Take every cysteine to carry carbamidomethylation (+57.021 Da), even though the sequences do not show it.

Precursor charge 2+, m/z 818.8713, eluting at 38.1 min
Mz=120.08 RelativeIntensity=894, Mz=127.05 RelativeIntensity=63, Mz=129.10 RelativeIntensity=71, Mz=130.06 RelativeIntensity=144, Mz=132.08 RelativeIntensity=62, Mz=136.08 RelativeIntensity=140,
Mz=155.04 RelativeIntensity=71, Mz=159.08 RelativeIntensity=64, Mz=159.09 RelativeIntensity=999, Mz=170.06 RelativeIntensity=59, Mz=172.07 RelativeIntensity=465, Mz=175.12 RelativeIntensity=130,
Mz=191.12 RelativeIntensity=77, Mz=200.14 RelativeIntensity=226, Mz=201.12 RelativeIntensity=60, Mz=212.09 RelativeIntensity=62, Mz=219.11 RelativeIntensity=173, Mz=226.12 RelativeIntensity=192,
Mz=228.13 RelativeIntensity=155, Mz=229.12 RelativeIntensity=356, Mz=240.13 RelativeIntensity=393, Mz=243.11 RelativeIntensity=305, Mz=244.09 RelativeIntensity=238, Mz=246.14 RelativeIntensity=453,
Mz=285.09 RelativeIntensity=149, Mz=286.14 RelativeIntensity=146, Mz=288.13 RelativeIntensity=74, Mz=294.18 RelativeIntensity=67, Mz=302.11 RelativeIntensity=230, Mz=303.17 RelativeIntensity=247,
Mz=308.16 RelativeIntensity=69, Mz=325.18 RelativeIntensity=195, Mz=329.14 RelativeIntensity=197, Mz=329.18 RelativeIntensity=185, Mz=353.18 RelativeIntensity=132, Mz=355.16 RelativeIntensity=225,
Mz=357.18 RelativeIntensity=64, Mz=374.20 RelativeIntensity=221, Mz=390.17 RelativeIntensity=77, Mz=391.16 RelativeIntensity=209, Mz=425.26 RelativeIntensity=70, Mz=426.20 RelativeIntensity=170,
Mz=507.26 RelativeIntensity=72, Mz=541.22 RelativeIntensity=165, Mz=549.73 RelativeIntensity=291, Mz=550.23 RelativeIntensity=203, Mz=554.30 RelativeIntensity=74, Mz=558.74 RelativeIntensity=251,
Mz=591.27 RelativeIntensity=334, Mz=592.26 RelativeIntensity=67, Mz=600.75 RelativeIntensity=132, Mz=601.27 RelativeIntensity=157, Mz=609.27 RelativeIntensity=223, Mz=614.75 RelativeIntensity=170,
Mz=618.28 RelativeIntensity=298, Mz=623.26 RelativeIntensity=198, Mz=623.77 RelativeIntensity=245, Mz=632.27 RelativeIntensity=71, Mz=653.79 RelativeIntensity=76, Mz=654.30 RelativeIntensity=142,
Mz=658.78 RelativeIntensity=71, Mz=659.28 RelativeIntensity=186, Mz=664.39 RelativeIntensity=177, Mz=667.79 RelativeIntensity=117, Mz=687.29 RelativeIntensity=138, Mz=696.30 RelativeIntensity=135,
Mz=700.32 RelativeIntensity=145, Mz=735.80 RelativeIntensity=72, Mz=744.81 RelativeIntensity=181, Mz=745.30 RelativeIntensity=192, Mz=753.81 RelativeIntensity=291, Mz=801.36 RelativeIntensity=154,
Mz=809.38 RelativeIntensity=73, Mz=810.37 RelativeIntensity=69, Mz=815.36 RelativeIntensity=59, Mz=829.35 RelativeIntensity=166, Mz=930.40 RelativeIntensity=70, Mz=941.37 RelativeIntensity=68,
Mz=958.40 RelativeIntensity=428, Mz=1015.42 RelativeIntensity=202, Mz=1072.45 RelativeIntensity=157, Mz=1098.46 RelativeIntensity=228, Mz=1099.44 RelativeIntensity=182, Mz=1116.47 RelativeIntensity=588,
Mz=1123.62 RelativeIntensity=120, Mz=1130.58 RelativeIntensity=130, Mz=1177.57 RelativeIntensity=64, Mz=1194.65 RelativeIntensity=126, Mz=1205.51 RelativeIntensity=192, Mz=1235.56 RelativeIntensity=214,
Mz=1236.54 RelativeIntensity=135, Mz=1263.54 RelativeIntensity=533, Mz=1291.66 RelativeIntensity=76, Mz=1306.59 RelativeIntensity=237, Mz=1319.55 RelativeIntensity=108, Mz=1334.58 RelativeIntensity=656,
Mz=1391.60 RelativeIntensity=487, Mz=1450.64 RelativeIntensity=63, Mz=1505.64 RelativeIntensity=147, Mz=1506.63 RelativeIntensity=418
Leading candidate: WDNQREEGTFAGNI
Estimated confidence: secure, 99%
Modifications: none; Formula: C70H101N21O25; Calculated monoisotopic mass: 1635.7277 Da; Mass error: +0.2 ppm; Explained intensity: 58%; Bonds covered: 11 of 13; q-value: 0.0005; Protein match: Cytochrome c oxidase subunit (PSYICH_LOCUS486, A0A9P0G7T2); Protein positions: 67-80; Species: Psylliodes chrysocephalus; Neutral mass: 1635.728 Da; Residues the ladder does not order: N3-R5
Interpreted peaks: immonium F at 120.08 | int. GT at 159.08 | immonium W at 159.09 | int. GN at 172.07 | int. FA-CO at 191.12 | int. FA at 219.11 | y2-H2O at 228.13 | y2-NH3 at 229.12 | int. NQ at 243.11 | y2 at 246.14 | y3-NH3 at 286.14 | b2 at 302.11 | y3 at 303.17 | y4-NH3 at 357.18 | y4 at 374.20 | int. FAGN at 390.17 | b9-H2O 2+ at 549.73 | b9-NH3 2+ at 550.23 | b9 2+ at 558.74 | b10-H2O 2+ at 623.26 | b10-H2O 2+ iso1 at 623.77 | b10 2+ at 632.27 | b11-H2O 2+ at 658.78 | b11-NH3 2+ at 659.28 | b11 2+ at 667.79 | b12-H2O 2+ at 687.29 | b12 2+ at 696.30 | b5 at 700.32 | b13-NH3 2+ at 744.81 | a6 at 801.36 | parent-NH3 2+ at 810.37 | b6 at 829.35 | b7-NH3 at 941.37 | b7 at 958.40 | b8 at 1015.42 | b9-H2O at 1098.46 | b9-NH3 at 1099.44 | b9 at 1116.47 | b10 at 1263.54 | a11 at 1306.59 | b11 at 1334.58 | b12 at 1391.60 | y13 at 1450.64 | b13 at 1505.64

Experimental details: The sample was taken from Psylliodes chrysocephalus. Sample details: material: whole body, adult females (pool of 4). Digestion was done with trypsin. For these measurements the instrument was Q Exactive and fragmentation was done by HCD.